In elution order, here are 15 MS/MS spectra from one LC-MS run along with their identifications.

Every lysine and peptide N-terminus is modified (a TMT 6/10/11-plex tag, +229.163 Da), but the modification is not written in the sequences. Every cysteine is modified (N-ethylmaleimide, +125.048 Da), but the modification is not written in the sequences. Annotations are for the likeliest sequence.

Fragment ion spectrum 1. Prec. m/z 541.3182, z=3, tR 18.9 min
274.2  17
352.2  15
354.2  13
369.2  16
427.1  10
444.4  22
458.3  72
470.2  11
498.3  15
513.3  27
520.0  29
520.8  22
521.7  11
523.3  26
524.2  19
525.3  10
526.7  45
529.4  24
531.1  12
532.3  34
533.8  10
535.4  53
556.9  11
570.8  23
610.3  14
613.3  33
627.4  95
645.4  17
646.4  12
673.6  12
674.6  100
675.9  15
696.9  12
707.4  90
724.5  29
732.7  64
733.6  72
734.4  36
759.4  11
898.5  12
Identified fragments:
369.2: y3 +PPR
610.3: y6 +GAL
707.4: y7 +P
354.2: y7++
532.3: b3 +TNS
645.4: b4 +L
759.4: b5 +N
458.3: b6++ +R
570.8: b9++ +PGA
627.4: b10++ +L
675.9: b11++ +P
724.5: b12++ +P
352.2: y3-NH3
Hits:
1. TNSLNRPGALPPR (firm, 99%)
Theoretical neutral mass: 1620.9263 Da; Precursor mass error: +4.0 ppm; Precursor neutral mass: 1620.933 Da

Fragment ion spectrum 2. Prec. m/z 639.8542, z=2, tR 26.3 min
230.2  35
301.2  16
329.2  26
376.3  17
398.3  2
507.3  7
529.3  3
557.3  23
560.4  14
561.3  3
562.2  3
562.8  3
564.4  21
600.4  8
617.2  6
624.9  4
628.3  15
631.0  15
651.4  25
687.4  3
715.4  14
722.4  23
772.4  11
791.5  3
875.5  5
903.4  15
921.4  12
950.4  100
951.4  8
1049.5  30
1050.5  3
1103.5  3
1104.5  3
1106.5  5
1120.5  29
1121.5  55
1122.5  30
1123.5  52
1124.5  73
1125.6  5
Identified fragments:
376.3: y1 +K
507.3: y2 +M
564.4: y3 +G
651.4: y4 +S
722.4: y5 +A
950.4: y6 +C
329.2: b1 +V
557.3: b2 +C
628.3: b3 +A
715.4: b4 +S
772.4: b5 +G
903.4: b6 +M
301.2: a1
529.3: a2
600.4: a3
687.4: a4
875.5: a6
631.0: precursor-H2O++
951.4: y6 isotope
Hits:
1. VCASGMK (firm, 99%)
Theoretical neutral mass: 1277.6878 Da; Precursor mass error: +4.8 ppm; Precursor neutral mass: 1277.694 Da

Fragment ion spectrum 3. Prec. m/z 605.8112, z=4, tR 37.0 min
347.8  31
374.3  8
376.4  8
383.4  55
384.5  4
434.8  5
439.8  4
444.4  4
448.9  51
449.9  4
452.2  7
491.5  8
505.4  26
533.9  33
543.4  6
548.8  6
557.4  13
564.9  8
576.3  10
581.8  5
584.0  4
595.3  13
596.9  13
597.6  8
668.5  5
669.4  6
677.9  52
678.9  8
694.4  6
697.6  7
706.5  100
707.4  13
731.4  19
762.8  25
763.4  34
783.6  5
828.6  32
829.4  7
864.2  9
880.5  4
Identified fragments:
376.4: y1 +K
564.9: y7++
677.9: y9++ +PE
706.5: y10++ +G
762.8: y11++ +I
828.6: y12++ +M
864.2: y13++ +A
576.3: y13+++
557.4: b3 +VLD
694.4: b4 +H
347.8: b4++
383.4: b5++ +A
448.9: b6++ +M
505.4: b7++ +I
533.9: b8++ +G
783.6: b13++
Hits:
1. VLDHAMIGPEGTDNCHK (firm, 99%)
Theoretical neutral mass: 2419.2030 Da; Precursor mass error: +5.2 ppm; Precursor neutral mass: 2419.216 Da

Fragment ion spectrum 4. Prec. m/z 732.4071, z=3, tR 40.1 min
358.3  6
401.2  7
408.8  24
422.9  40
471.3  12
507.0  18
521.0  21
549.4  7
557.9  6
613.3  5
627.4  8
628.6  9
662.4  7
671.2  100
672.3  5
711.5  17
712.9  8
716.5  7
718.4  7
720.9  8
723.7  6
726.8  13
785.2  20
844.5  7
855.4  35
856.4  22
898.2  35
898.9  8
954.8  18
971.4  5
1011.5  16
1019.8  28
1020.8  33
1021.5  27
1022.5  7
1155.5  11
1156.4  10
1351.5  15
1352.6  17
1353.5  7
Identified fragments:
401.2: y3 +LLR
627.4: y5 +PE
855.4: y6 +C
1155.5: y9 +GQD
1351.5: y11 +PV
358.3: b2++ +KQ
844.5: b3 +E
422.9: b3++
471.3: b4++ +P
521.0: b5++ +V
549.4: b6++ +G
613.3: b7++ +Q
671.2: b8++ +D
785.2: b9++ +C
898.2: b11++ +PE
954.8: b12++ +L
726.8: precursor-H2O+++
856.4: y6 isotope
1156.4: y9 isotope
Hits:
1. KQEPVGQDCPELLR (firm, 99%)
Theoretical neutral mass: 2194.1822 Da; Precursor mass error: +7.9 ppm; Precursor neutral mass: 2194.199 Da

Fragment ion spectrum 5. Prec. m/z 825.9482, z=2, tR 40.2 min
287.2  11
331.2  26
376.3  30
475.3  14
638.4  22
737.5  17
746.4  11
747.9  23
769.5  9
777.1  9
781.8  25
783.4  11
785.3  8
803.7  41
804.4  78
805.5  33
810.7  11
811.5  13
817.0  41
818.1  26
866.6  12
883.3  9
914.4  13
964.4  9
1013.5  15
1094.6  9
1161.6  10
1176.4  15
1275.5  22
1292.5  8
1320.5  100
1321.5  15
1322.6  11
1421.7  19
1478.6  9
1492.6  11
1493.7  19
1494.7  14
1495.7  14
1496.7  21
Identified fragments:
376.3: y1 +K
475.3: y2 +V
638.4: y3 +Y
737.5: y4 +V
866.6: y5 +E
1320.5: y8 +PCE
331.2: b1 +T
785.3: b4 +PCE
914.4: b5 +E
1013.5: b6 +V
1176.4: b7 +Y
1275.5: b8 +V
817.0: precursor-H2O++
1321.5: y8 isotope
Hits:
1. TPCEEVYVK (firm, 99%)
Theoretical neutral mass: 1649.8740 Da; Precursor mass error: +4.7 ppm; Precursor neutral mass: 1649.882 Da

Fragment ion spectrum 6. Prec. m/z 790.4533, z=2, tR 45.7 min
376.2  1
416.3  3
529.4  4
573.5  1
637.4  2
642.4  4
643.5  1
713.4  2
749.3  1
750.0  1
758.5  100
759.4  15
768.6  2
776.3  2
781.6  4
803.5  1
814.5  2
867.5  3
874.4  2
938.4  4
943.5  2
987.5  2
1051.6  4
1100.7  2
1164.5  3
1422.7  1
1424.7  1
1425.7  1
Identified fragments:
376.2: y1 +K
637.4: y3 +NM(ox)
867.5: y5 +TE
938.4: y6 +A
1051.6: y7 +I
1164.5: y8 +I
416.3: b1 +W
529.4: b2 +I
642.4: b3 +I
713.4: b4 +A
814.5: b5 +T
943.5: b6 +E
781.6: precursor-H2O++
643.5: b3 isotope
Hits:
1. WIIATENM(ox)K (firm, 99%)
Theoretical neutral mass: 1578.8845 Da; Precursor mass error: +4.7 ppm; Precursor neutral mass: 1578.892 Da

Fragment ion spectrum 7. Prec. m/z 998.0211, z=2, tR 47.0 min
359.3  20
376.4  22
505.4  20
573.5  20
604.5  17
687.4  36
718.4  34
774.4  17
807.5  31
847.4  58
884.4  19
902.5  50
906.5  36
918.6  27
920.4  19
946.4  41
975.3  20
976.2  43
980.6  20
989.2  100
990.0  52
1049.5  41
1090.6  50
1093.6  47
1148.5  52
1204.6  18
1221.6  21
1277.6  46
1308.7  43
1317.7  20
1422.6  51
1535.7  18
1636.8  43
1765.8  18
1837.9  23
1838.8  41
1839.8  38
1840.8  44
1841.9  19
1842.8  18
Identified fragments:
376.4: y1 +K
604.5: y2 +C
718.4: y3 +N
847.4: y4 +E
946.4: y5 +V
1093.6: y6 +F
1221.6: y7 +Q
1308.7: y8 +S
1422.6: y9 +N
1535.7: y10 +L
1636.8: y11 +T
573.5: b3 +ETL
687.4: b4 +N
774.4: b5 +S
902.5: b6 +Q
1049.5: b7 +F
1148.5: b8 +V
1277.6: b9 +E
1204.6: y7-NH3
884.4: b6-H2O
359.3: b1 or y1-NH3
989.2: precursor-H2O++
990.0: precursor-NH3++
Hits:
1. ETLNSQFVENCK (firm, 99%)
Theoretical neutral mass: 1994.0185 Da; Precursor mass error: +4.6 ppm; Precursor neutral mass: 1994.028 Da

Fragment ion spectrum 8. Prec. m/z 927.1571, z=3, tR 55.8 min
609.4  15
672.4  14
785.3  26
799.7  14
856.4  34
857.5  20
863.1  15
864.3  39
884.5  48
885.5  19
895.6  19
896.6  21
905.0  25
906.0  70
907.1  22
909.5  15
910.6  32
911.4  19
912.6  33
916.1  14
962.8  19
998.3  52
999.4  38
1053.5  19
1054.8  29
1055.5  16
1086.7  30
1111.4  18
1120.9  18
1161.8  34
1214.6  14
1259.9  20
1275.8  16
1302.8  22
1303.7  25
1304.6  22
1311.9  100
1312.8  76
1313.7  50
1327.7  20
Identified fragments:
609.4: y5
1053.5: y9
863.1: y13++
962.8: y15++ +AQ
998.3: y16++ +A
1054.8: y17++ +L
1111.4: y18++ +L
1161.8: y19++ +T
672.4: b3 +CTL
785.3: b4 +L
856.4: b5 +A
1055.5: b7 +AQ
799.7: b10++ +ANK
864.3: b11++ +E
1259.9: b18++
909.5: b6-H2O
857.5: b5 isotope
Hits:
1. CTLLAAQANKENSNESFISR (firm, 99%)
Theoretical neutral mass: 2778.4376 Da; Precursor mass error: +4.3 ppm; Precursor neutral mass: 2778.449 Da

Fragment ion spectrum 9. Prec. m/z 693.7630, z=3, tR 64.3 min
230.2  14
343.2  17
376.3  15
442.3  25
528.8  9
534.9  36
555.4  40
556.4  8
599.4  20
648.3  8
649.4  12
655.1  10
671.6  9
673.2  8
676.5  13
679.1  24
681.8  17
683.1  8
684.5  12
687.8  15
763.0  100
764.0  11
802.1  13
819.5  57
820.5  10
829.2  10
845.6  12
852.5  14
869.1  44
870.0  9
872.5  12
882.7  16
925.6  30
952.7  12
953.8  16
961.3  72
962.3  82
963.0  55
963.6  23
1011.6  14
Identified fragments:
376.3: y1 +K
820.5: y3 +SK
534.9: y5++ +FT
599.4: y6++ +E
763.0: y9++ +PTE
819.5: y10++ +L
869.1: y11++ +V
343.2: b1 +L
442.3: b2 +V
555.4: b3 +L
882.7: b6 +PTE
1011.6: b7 +E
852.5: b11++
687.8: precursor-H2O+++
556.4: b3 isotope
Hits:
1. LVLPTEEFTSKK (firm, 99%)
Theoretical neutral mass: 2078.2596 Da; Precursor mass error: +3.6 ppm; Precursor neutral mass: 2078.267 Da

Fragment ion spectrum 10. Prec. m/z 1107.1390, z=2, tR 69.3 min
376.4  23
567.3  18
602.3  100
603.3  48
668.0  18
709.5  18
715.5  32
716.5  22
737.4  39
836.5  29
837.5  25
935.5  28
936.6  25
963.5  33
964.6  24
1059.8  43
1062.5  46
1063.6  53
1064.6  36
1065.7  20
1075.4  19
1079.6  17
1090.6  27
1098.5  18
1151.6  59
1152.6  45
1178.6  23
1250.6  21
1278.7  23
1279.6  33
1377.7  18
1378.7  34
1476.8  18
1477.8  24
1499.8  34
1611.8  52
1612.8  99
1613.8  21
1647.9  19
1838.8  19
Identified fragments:
376.4: y1 +K
602.3: y3 +PE
715.5: y4 +L
963.5: y6 +TF
1062.5: y7 +V
1278.7: y9 +TD
1377.7: y10 +V
1476.8: y11 +V
567.3: b3 +EAH
737.4: b5 +GI
836.5: b6 +V
935.5: b7 +V
1151.6: b9 +TD
1250.6: b10 +V
1611.8: b13 +TFL
709.5: a5
603.3: y3 isotope
964.6: y6 isotope
1152.6: b9 isotope
Hits:
1. EAHGIVVTDVTFLPEK (firm, 99%)
Theoretical neutral mass: 2212.2509 Da; Precursor mass error: +5.7 ppm; Precursor neutral mass: 2212.263 Da

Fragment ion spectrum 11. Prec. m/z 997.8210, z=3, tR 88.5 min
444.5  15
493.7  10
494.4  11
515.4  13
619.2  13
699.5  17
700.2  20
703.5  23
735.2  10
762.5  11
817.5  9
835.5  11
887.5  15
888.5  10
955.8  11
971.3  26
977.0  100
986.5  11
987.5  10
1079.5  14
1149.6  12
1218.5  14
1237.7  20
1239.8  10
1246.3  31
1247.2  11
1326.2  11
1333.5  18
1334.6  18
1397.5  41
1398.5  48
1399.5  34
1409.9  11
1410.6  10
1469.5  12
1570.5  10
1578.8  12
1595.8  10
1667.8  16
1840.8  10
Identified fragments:
835.5: y6
1397.5: y11
699.5: y11++
735.2: y12++ +A
515.4: b3 +IAT
887.5: b6 +PFQ
444.5: b6++
986.5: b7 +V
1149.6: b8 +Y
762.5: b11++ +SWT
1079.5: b17++
1218.5: b9-H2O
888.5: b6 isotope
Hits:
1. IATPFQVYSWTAPQAEHAM(ox)DCVR (good, 90%)
Theoretical neutral mass: 2990.4258 Da; Precursor mass error: +5.1 ppm; Precursor neutral mass: 2990.441 Da

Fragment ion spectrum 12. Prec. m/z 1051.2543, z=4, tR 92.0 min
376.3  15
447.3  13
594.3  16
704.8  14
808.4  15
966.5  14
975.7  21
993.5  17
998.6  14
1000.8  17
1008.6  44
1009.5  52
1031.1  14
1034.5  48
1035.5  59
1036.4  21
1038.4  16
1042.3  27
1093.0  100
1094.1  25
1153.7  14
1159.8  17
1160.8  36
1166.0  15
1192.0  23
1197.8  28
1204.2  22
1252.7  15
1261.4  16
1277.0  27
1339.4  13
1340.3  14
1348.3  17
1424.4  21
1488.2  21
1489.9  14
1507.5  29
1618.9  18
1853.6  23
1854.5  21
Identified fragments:
376.3: y1 +K
447.3: y2 +A
594.3: y3 +M(ox)
808.4: y5 +TL
966.5: y7 +GT
1009.5: y17++
1348.3: y24++
1034.5: b6
1197.8: b7 +Y
1093.0: b17++
1424.4: b23++
1488.2: b24++ +Q
1618.9: b27++ +GGF
1153.7: y9-NH3
1339.4: y24-H2O++
1507.5: b10 or b25-H2O++
Hits:
1. CWSSDTYNPVPGVMHGVPSSNNYQGGFGTTLM(ox)AK (good, 90%)
Theoretical neutral mass: 4200.9749 Da; Precursor mass error: +3.1 ppm; Precursor neutral mass: 4200.988 Da

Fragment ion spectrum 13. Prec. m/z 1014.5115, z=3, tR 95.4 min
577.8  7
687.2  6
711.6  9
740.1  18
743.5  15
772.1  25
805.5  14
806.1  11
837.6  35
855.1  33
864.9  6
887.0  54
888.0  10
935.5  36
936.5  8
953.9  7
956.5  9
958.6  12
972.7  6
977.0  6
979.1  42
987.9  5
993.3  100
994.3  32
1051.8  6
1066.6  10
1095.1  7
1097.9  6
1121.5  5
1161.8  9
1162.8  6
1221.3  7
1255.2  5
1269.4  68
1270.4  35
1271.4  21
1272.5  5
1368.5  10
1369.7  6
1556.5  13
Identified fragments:
1269.4: y9
1368.5: y10 +V
1556.5: y12 +GM
1221.3: y18++
958.6: b4
743.5: b9++
772.1: b10++ +G
837.6: b11++ +M
887.0: b12++ +V
935.5: b13++ +P
1270.4: y9 isotope
Hits:
1. EEIKPVM(ox)ALGMVPMCSYQMER (firm, 99%)
Theoretical neutral mass: 3040.4970 Da; Precursor mass error: +5.2 ppm; Precursor neutral mass: 3040.513 Da

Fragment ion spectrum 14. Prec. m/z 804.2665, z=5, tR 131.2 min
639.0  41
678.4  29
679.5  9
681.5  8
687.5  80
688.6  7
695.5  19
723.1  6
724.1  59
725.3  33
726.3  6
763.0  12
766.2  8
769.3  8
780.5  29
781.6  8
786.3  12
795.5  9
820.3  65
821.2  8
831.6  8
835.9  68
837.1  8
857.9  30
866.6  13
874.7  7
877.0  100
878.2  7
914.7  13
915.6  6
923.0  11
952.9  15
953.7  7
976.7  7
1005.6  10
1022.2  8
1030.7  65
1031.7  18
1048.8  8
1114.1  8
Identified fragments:
1030.7: y13++
763.0: y15+++ +LI
820.3: y17+++ +GD
877.0: y19+++ +GI
976.7: y22+++ +ADL
1048.8: y24+++ +ES
1114.1: y26+++ +PV
678.4: b4
874.7: b6 +PV
639.0: b10++
695.5: b11++ +L
724.1: b12++ +G
780.5: b13++ +I
866.6: b15++ +GD
923.0: b16++ +L
857.9: y18+++ or b15-H2O++
679.5: b4 isotope
Hits:
1. LHVVPVESADLGIGDLIPVDVNHLNICKPK (good, 90%)
Theoretical neutral mass: 4016.2741 Da; Precursor mass error: +5.5 ppm; Precursor neutral mass: 4016.296 Da

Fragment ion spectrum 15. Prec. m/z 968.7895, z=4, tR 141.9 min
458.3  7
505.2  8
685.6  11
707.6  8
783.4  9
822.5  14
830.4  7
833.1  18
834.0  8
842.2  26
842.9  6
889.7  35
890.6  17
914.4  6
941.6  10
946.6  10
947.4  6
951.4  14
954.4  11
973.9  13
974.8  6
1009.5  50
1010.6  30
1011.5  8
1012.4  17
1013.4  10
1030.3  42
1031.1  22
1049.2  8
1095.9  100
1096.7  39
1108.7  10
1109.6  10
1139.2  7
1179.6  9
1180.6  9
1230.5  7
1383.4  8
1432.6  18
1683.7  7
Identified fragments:
1009.5: y8
505.2: y8++
1108.7: y9 +V
1179.6: y10 +A
707.6: y12++ +SF
842.2: y15++ +PGD
954.4: y24+++
1139.2: y30+++
458.3: b2 +LD
1012.4: b8
685.6: b9++ +K
833.1: b12++ +PVV
889.7: b13++ +L
973.9: b15++ +PA
1030.3: b16++ +I
1095.9: b17++ +M
1230.5: b20++ +PGD
1432.6: b24++
783.4: b11++ or b6-NH3
1010.6: y8 isotope
1013.4: b8 isotope
Hits:
1. LDSPSAPDKPVVLPAIMPGDSFAVPLHLTSWR (good, 90%)
Theoretical neutral mass: 3871.1112 Da; Precursor mass error: +4.6 ppm; Precursor neutral mass: 3871.129 Da

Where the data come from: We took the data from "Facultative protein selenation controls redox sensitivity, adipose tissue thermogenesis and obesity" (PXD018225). The origin of the sample is Mus musculus. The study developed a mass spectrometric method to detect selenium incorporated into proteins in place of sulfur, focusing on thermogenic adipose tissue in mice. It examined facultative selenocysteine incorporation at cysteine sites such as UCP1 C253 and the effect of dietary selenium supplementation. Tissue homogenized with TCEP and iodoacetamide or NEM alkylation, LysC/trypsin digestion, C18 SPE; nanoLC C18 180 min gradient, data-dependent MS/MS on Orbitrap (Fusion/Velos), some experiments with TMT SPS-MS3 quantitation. Protein cleavage by trypsin. Fragmentation: CID; instrument: LTQ Orbitrap Velos. The fragment scans are low resolution (about ±0.5 m/z).